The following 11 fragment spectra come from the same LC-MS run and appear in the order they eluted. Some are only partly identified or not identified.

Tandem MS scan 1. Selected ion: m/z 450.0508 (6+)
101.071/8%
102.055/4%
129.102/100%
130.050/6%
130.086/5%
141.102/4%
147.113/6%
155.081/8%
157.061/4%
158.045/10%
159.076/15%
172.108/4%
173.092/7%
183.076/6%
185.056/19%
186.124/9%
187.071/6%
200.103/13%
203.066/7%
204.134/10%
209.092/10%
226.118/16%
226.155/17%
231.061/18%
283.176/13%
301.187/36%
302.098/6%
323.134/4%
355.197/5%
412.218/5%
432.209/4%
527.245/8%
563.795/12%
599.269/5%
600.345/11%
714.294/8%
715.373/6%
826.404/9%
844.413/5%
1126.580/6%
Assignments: 129.102 -> y1-H2O | 301.187 -> y3 | 283.176 -> y3-H2O | 563.795 -> y11^2 | 600.345 -> y6 | 204.134 -> y2 | 826.404 -> y8-H2O | 186.124 -> y2-H2O | 527.245 -> internal PGKED | 101.071 -> Imm-Q | 147.113 -> y1 | 1126.580 -> y11 | 715.373 -> y7 | 302.098 -> internal N[Deamidated]DA | 599.269 -> internal PKEED | 844.413 -> y8 | 355.197 -> internal PKE | 130.086 -> y1-NH3 | 412.218 -> internal PGKE | 102.055 -> Imm-E
Call: LN[Deamidated]DAQAPKEEDNN[Deamidated]KPGKEDGNKPGK
Posterior probability: 0.20
Also possible: LN[Deamidated]DAQAPKEEDN[Deamidated]NKPGKEDGNKPGK (prob. 0.20); LNDAQAPKEEDN[Deamidated]N[Deamidated]KPGKEDGNKPGK (prob. 0.15); LN[Deamidated]DAQ[Deamidated]APKEEDNNKPGKEDGNKPGK (prob. 0.10)
Too few site-determining ions to place the modification firmly.
Precursor neutral mass: 2694.261 Da

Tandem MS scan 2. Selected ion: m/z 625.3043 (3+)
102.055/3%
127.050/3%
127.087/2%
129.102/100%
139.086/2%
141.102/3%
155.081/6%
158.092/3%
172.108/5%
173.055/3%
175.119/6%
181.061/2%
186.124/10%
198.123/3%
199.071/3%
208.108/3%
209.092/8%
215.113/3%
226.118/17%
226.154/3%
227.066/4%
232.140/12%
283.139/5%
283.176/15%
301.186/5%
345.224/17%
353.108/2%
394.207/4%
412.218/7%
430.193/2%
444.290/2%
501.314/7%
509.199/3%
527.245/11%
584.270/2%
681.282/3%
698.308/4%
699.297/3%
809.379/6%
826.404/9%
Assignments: none made
Call: not identified
Precursor neutral mass: 1872.891 Da

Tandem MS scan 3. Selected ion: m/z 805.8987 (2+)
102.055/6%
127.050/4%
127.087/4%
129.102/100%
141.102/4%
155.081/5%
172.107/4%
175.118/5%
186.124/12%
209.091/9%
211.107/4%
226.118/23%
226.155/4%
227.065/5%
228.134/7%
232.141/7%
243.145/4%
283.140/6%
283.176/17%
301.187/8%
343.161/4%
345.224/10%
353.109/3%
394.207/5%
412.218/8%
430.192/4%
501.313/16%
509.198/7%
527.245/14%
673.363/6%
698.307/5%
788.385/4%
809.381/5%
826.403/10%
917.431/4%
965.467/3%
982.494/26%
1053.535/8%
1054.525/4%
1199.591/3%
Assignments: 129.102 -> y1-H2O | 982.494 -> y9 | 1053.535 -> y10 | 228.134 -> b2 | 343.161 -> b3 | 211.107 -> b2-NH3 | 430.192 -> b4 | 243.145 -> y2-H2O | 965.467 -> y9-NH3
Call: LNDSQAPKADAQ[Ammonia-loss]QNK
Posterior probability: 0.15
Also possible: LNDSQAPKADAQQ[Ammonia-loss]NK (prob. 0.10); LNDSQAPKADAQQN[Ammonia-loss]K (prob. 0.10)
Too few site-determining ions to place the modification firmly.
Precursor neutral mass: 1609.783 Da

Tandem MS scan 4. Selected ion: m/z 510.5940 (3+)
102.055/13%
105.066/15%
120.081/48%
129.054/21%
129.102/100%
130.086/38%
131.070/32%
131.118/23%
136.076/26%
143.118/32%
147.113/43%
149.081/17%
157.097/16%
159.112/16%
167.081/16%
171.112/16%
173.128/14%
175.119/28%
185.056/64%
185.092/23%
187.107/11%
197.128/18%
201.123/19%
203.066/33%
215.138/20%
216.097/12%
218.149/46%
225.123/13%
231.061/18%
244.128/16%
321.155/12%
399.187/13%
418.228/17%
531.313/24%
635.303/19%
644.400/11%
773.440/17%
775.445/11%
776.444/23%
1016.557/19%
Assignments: 129.102 -> y1-H2O | 218.149 -> y2 | 147.113 -> y1 | 130.086 -> y1-NH3 | 203.066 -> a2 | 531.313 -> y5 | 1016.557 -> y9 | 201.123 -> y2-NH3 | 231.061 -> b2 | 418.228 -> y4 | 773.440 -> y7 | 399.187 -> internal DPSV | 102.055 -> Imm-E | 644.400 -> y6
Call: DDPSVSK[Formyl]EILAEAK
Posterior probability: 0.55
Also possible: DDPSVS[Formyl]KEILAEAK (prob. 0.30)
Too few site-determining ions to place the modification firmly.
Protein match: Immunoglobulin G-binding protein A (spa, P38507)
Species: Staphylococcus aureus
Precursor neutral mass: 1528.760 Da

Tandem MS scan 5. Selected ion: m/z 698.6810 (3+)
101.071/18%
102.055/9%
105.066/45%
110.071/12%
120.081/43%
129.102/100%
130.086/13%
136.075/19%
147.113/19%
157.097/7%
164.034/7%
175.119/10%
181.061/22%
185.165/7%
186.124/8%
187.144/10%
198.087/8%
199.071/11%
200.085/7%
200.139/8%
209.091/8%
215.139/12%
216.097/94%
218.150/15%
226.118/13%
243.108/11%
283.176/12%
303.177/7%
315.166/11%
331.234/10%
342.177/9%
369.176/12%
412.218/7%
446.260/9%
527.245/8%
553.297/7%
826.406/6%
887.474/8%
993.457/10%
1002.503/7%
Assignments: 129.102 -> y1-H2O | 216.097 -> b2 | 147.113 -> y1 | 101.071 -> Imm-Q | 218.150 -> y2 | 130.086 -> y1-NH3 | 369.176 -> internal PGVD | 199.071 -> b2-NH3 | 315.166 -> b3 | 243.108 -> internal GGQ | 993.457 -> b10 | 331.234 -> y3 | 446.260 -> y4 | 342.177 -> internal QVGG | 200.139 -> y2-H2O | 887.474 -> y9 | 198.087 -> b2-H2O | 1002.503 -> y10 | 553.297 -> internal PGVDLA
Call: SQVGGQVSVEVDSTPGVDLAK plus a sodium ion in place of a proton (+21.982 Da), site not determined
Posterior probability: 0.40
Precursor neutral mass: 2093.021 Da

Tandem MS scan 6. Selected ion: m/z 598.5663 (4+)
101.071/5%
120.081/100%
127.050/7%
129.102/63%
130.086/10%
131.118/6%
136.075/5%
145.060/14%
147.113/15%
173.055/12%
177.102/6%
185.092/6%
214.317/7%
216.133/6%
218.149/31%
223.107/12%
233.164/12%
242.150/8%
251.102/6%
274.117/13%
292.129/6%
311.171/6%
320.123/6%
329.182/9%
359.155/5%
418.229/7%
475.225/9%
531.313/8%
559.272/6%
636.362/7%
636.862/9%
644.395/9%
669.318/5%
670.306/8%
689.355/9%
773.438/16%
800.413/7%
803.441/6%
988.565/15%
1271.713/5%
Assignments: 120.081 -> Imm-F | 129.102 -> y1-H2O | 218.149 -> y2 | 773.438 -> y7 | 147.113 -> y1 | 988.565 -> y9 | 145.060 -> a2 | 173.055 -> b2 | 130.086 -> y1-NH3 | 644.395 -> y6 | 636.862 -> y12^2 M+1 | 329.182 -> y3-H2O | 531.313 -> y5 | 242.150 -> internal IQ | 636.362 -> y12^2 | 418.229 -> y4 | 216.133 -> internal SK | 292.129 -> a3 | 320.123 -> b3 | 185.092 -> internal PS | 1271.713 -> y12 | 359.155 -> internal KDD | 101.071 -> Imm-Q
Call: N[Deamidated]GFIQSLKDDPSVSKEILAEAK with an M+1 precursor
Posterior probability: 0.90
Protein match: Immunoglobulin G-binding protein A (spa, P38507)
Species: Staphylococcus aureus
Precursor neutral mass: 2390.236 Da (M+1 peak)

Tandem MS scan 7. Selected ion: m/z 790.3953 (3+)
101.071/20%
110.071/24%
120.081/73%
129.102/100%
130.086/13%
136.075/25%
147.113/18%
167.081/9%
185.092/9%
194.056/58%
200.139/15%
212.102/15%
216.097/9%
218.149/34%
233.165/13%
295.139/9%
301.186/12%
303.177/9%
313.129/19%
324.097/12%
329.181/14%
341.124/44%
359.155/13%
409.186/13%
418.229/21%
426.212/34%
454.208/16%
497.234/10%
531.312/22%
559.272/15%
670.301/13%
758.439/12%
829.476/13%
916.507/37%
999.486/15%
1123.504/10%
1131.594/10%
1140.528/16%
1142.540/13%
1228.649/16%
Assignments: 129.102 -> y1-H2O | 218.149 -> y2 | 136.075 -> Imm-Y | 110.071 -> Imm-H | 531.312 -> y5 | 418.229 -> y4 | 101.071 -> Imm-Q | 147.113 -> y1 | 200.139 -> y2-H2O | 329.181 -> y3-H2O | 130.086 -> y1-NH3 | 167.081 -> b2-H2O | 185.092 -> b2
Call: T[Dehydrated]TLQQDPSAHVYWESLIAEAK
Posterior probability: 0.15
Also possible: TT[Dehydrated]LQQDPSAHVYWESLIAEAK (prob. 0.15)
Too few site-determining ions to place the modification firmly.
Precursor neutral mass: 2368.164 Da

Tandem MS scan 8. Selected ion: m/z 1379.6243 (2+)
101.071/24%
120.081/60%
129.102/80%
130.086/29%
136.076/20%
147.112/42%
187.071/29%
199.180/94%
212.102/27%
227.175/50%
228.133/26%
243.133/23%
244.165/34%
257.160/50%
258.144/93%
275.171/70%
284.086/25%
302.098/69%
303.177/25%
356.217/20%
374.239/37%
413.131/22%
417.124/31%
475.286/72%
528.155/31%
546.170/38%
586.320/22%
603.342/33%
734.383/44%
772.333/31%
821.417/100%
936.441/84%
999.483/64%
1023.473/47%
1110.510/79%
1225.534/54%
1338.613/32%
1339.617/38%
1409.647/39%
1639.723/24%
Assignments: 821.417 -> y7 | 199.180 -> a2 | 258.144 -> y2-NH3 | 936.441 -> y8 | 129.102 -> y1-H2O | 1110.510 -> y10 | 475.286 -> y4 | 275.171 -> y2 | 302.098 -> internal EDG | 120.081 -> Imm-F | 1225.534 -> y11 | 227.175 -> b2 | 257.160 -> y2-H2O | 1023.473 -> y9 | 734.383 -> y6 | 147.112 -> y1 | 1409.647 -> y13 | 1339.617 -> y12 M+1 | 374.239 -> y3 | 603.342 -> y5 | 1338.613 -> y12 | 417.124 -> internal DGED | 772.333 -> b7 | 130.086 -> y1-NH3 | 187.071 -> internal GE | 228.133 -> internal LN | 284.086 -> internal EDG-H2O | 101.071 -> Imm-Q | 243.133 -> internal LE | 586.320 -> y5-NH3 | 356.217 -> b3
Call: LLEDGEDFSLNDALDSSN[Deamidated]SMQTVQK with an M+1 precursor
Posterior probability: 0.60
Also possible: LLEDGEDFSLN[Deamidated]DALDSSN[Deamidated]SMQTVQK (prob. 0.30)
The 1 Da shift has two readings: isotope or deamidation.
Protein match: Keratin, type I cytoskeletal 18 (Krt18, P05784)
Species: Mus musculus
Precursor neutral mass: 2757.234 Da (M+1 peak)

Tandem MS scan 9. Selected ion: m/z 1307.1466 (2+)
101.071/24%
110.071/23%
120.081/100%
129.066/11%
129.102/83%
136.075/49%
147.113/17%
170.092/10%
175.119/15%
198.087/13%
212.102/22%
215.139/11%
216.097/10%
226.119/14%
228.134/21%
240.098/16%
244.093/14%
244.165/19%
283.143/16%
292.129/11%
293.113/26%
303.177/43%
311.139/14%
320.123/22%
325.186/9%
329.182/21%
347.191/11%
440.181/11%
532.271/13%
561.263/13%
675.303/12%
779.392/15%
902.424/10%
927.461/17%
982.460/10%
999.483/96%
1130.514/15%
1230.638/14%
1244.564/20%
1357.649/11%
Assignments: 120.081 -> Imm-F | 999.483 -> y8 | 136.075 -> Imm-Y | 303.177 -> y2 | 293.113 -> internal YE | 101.071 -> Imm-Q | 110.071 -> Imm-H | 212.102 -> internal PN | 228.134 -> internal NL | 283.143 -> internal FY-CO | 175.119 -> y1 | 311.139 -> internal FY | 244.093 -> internal NE | 561.263 -> y4 | 675.303 -> y5 | 440.181 -> internal FYE | 216.097 -> internal NE-CO | 982.460 -> y8-NH3 | 902.424 -> y7 | 325.186 -> internal LPN
Call: KEQQNAFYEILHLPNLNEEQR
Posterior probability: 0.85
Precursor mass error: -7.5 ppm
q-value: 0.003
Protein match: Immunoglobulin G-binding protein A (spa, P38507)
Species: Staphylococcus aureus
Precursor neutral mass: 2612.279 Da

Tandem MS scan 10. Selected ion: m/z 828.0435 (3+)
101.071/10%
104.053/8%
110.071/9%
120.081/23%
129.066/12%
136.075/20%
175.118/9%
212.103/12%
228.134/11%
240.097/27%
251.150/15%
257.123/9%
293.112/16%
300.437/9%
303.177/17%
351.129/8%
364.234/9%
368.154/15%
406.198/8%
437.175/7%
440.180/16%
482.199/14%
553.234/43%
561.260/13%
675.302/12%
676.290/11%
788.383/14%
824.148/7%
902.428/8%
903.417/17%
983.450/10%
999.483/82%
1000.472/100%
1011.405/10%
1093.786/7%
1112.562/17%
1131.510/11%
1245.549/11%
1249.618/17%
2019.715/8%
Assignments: 1000.472 -> y8 | 553.234 -> b5-H2O | 240.097 -> b2-H2O | 120.081 -> Imm-F | 136.075 -> Imm-Y | 303.177 -> y2 | 903.417 -> y7 | 440.180 -> internal FYE | 293.112 -> internal YE | 368.154 -> b3-H2O | 482.199 -> b4-H2O | 788.383 -> y6 | 561.260 -> y4 | 675.302 -> y5 | 1245.549 -> y10 | 228.134 -> internal LN | 1131.510 -> y9 | 101.071 -> Imm-Q | 983.450 -> y8-NH3 | 175.118 -> y1 | 257.123 -> internal QQ | 104.053 -> Imm-M | 406.198 -> internal YEI
Call: EQQNAFYEILNMPN[Deamidated]LNEEQR with an M+1 precursor
Posterior probability: 0.45
Precursor neutral mass: 2481.109 Da (M+1 peak)

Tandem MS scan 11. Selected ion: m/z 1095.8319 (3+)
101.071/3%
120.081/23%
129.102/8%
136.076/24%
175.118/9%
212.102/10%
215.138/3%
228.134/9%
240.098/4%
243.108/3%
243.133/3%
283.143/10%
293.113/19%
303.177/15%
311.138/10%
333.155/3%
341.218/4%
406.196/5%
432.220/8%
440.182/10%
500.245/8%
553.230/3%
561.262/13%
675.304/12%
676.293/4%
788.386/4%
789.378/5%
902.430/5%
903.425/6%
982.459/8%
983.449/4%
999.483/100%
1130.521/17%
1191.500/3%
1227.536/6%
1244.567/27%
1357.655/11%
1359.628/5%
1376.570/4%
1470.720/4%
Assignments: 999.483 -> y8 | 1244.567 -> y10 | 136.076 -> Imm-Y | 120.081 -> Imm-F | 293.113 -> internal YE | 1130.521 -> y9 | 303.177 -> y2 | 561.262 -> y4 | 675.304 -> y5 | 1357.655 -> y11 | 440.182 -> internal FYE | 212.102 -> internal PN | 283.143 -> internal FY-CO | 311.138 -> internal FY | 175.118 -> y1 | 228.134 -> internal LN | 982.459 -> y8-NH3 | 500.245 -> y8^2 | 432.220 -> y3 | 1227.536 -> y10-NH3 | 406.196 -> internal YEI | 902.430 -> y7 | 788.386 -> y6 | 341.218 -> internal ILN | 1376.570 -> b12 | 101.071 -> Imm-Q | 333.155 -> internal NAF | 243.133 -> internal EI | 243.108 -> internal QN | 215.138 -> internal EI-CO
Call: ADNN[Deamidated]FN[Deamidated]KEQQNAFYEILNMPNLNEEQR
Posterior probability: 0.15
Also possible: ADN[Deamidated]NFN[Deamidated]KEQQNAFYEILNMPNLNEEQR (prob. 0.15); ADN[Deamidated]N[Deamidated]FNKEQQNAFYEILNMPNLNEEQR (prob. 0.10); ADNNFN[Deamidated]KEQQ[Deamidated]NAFYEILNMPNLNEEQR (prob. 0.05)
Too few site-determining ions to place the modification firmly.
Precursor neutral mass: 3284.474 Da

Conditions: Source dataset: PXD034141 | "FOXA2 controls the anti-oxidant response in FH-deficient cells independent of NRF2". The material is from Mus musculus. Experimental condition: strain: Fh1fl/fl cell line; material: cells; genotype: wild type (Fh1 floxed); time: 48 hours culture; extract: RIME immunoprecipitation, on-bead tryptic digest. The digestion used trypsin. Instrument and fragmentation method: Q Exactive HF, HCD.